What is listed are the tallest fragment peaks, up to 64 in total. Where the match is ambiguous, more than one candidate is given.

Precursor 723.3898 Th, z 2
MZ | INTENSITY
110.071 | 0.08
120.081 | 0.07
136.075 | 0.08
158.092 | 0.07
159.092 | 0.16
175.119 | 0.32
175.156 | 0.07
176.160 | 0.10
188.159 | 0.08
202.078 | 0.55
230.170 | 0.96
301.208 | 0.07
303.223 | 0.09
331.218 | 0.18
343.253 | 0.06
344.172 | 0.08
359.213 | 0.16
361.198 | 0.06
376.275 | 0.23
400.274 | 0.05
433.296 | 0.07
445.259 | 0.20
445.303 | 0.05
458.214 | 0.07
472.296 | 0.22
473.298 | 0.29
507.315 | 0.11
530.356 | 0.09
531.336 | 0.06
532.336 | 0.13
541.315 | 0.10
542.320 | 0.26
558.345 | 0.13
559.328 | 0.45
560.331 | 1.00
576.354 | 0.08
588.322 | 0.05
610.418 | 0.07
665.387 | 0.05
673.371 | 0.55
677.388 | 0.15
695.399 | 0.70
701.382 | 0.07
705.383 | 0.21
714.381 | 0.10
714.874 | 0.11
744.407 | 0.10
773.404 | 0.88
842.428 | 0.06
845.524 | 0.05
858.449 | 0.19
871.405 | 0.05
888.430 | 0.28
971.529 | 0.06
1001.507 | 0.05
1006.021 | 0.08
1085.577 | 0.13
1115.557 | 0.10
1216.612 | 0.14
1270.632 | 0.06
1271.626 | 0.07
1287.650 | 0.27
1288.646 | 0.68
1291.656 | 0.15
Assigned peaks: 158.09 is y1-NH3, 159.09 is Imm-W, 175.12 is y1, 230.17 is intact tag, 303.22 is a1, 331.22 is b1, 344.17 is y2-NH3, 361.20 is y2, 445.26 is b2, 458.21 is y3-NH3, 541.32 is b3-NH3, 558.35 is b3, 588.32 is y4, 673.37 is b4, 714.38 is p-H2O²⁺, 714.87 is p-NH3²⁺, 744.41 is b5, 773.40 is y6, 858.45 is b6, 871.41 is y7-NH3, 888.43 is y7, 971.53 is b7, 1001.51 is y8, 1085.58 is b8, 1115.56 is y9
Possible identities:
1) [TMT6plex]-TNLN[Deamidated]ANLNWR | 99%
Modified residues: a TMT 6/10/11-plex tag on the N-terminus and deamidation on N4
Chemical formula: C60[13C]4H101N18[15N]O19
Calculated mass: 1444.7626 Da
Explained intensity: 41%
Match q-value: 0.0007
Protein match: TonB-dependent receptor (EU348_09535, A0A411DM21)
Observed mass: 1444.765 Da

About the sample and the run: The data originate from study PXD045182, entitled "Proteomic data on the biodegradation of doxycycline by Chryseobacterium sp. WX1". Sample species: Chryseobacterium sp. P567. The sample: strain: WX1; material: cells; time: 24 h; medium: doxycycline degradation medium. The proteins underwent trypsin digestion. Instrument: Orbitrap Exploris 480, HCD.